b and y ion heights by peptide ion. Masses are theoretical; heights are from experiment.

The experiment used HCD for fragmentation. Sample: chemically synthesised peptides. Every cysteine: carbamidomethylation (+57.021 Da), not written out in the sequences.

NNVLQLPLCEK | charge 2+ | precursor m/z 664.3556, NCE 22
147.113[3] = y1
229.093[68] = b2
276.155[4] = y2
328.162[100] = b3
436.186[8] = y3
441.246[29] = b4
444.236[1] = y7++
500.778[2] = y8++
549.270[2] = y4
550.313[3] = y9++
569.304[16] = b5
607.334[3] = y10++
646.323[85] = y5
682.388[26] = b6
759.407[48] = y6
887.466[60] = y7
892.525[2] = b8
1000.550[96] = y8
1052.556[2] = b9
1099.618[21] = y9
1181.598[1] = b10

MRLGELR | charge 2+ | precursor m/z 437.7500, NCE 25
175.119[20] = y1
288.149[9] = b2
288.203[100] = y2
458.254[2] = b4
474.267[8] = y4
587.297[92] = b5
700.381[18] = b6

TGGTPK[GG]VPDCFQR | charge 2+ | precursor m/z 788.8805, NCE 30
159.076[4] = b2
175.119[4] = y1
216.098[7] = b3
303.178[1] = y2
317.146[6] = b4
450.246[1] = y3
582.285[2] = y8++
610.277[15] = y4
630.811[100] = y9++
656.336[5] = b6
681.335[4] = y10++
725.304[2] = y5
755.405[10] = b7
822.356[98] = y6
921.425[28] = y7
1163.563[7] = y8
1260.615[27] = y9